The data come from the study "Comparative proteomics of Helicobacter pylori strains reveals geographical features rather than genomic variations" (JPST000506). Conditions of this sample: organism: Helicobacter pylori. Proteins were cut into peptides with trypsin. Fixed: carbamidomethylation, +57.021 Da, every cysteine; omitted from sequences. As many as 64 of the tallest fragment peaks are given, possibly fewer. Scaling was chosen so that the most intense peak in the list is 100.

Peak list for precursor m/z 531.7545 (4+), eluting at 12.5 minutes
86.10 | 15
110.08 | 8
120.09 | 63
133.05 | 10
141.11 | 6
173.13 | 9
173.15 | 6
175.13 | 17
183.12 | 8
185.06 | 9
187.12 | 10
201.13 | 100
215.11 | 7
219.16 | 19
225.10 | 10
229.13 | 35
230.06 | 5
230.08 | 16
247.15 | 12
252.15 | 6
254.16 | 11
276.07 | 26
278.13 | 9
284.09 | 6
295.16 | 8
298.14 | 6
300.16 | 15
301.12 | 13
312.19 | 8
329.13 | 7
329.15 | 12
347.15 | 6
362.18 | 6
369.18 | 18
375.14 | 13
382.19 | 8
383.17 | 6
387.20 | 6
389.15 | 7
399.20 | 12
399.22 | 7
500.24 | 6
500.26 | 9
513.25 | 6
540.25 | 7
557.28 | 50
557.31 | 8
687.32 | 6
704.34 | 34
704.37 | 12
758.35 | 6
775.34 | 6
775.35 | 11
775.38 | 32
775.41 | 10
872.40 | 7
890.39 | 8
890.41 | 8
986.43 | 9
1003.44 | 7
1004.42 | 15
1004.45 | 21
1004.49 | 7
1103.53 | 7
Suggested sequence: DLASLCDVFVNDAFGTSHR
Estimated confidence: 99%
Modifications: only the fixed ones
Monoisotopic mass: 2122.9742 Da
Explained intensity: 56%
Protein match: Phosphoglycerate kinase (pgk, P56154)
Measured neutral mass: 2122.989 Da
Order not fixed by the main ion series: D1-L2, C6-D7, V8-F9, G15-T16
Peak identities:
86.10 | 15 [?]
110.08 | 8 [?]
120.09 | 63 [?]
133.05 | 10 [?]
141.11 | 6 [?]
173.13 | 9 [?]
173.15 | 6 [?]
175.13 | 17 [y1]
183.12 | 8 [?]
185.06 | 9 [?]
187.12 | 10 [?]
201.13 | 100 [a2]
215.11 | 7 [?]
219.16 | 19 [?]
225.10 | 10 [?]
229.13 | 35 [b2]
230.06 | 5 [?]
230.08 | 16 [?]
247.15 | 12 [?]
252.15 | 6 [?]
254.16 | 11 [?]
276.07 | 26 [?]
278.13 | 9 [?]
284.09 | 6 [?]
295.16 | 8 [y2-NH3]
298.14 | 6 [?]
300.16 | 15 [b3]
301.12 | 13 [internal-NDA]
312.19 | 8 [y2]
329.13 | 7 [?]
329.15 | 12 [internal-VND]
347.15 | 6 [?]
362.18 | 6 [?]
369.18 | 18 [b4-H2O]
375.14 | 13 [internal-CDV]
382.19 | 8 [y3-NH3]
383.17 | 6 [internal-GTSH]
387.20 | 6 [b4]
389.15 | 7 [internal-LCD]
399.20 | 12 [y3]
399.22 | 7 [?]
500.24 | 6 [?]
500.26 | 9 [b5]
513.25 | 6 [?]
540.25 | 7 [y5-NH3]
557.28 | 50 [y5]
557.31 | 8 [?]
687.32 | 6 [y6-NH3]
704.34 | 34 [y6]
704.37 | 12 [?]
758.35 | 6 [y7-NH3]
775.34 | 6 [b7]
775.35 | 11 [?]
775.38 | 32 [y7]
775.41 | 10 [?]
872.40 | 7 [y8-H2O]
890.39 | 8 [?]
890.41 | 8 [y8]
986.43 | 9 [y9-H2O]
1003.44 | 7 [b9-H2O]
1004.42 | 15 [?]
1004.45 | 21 [y9]
1004.49 | 7 [?]
1103.53 | 7 [y10]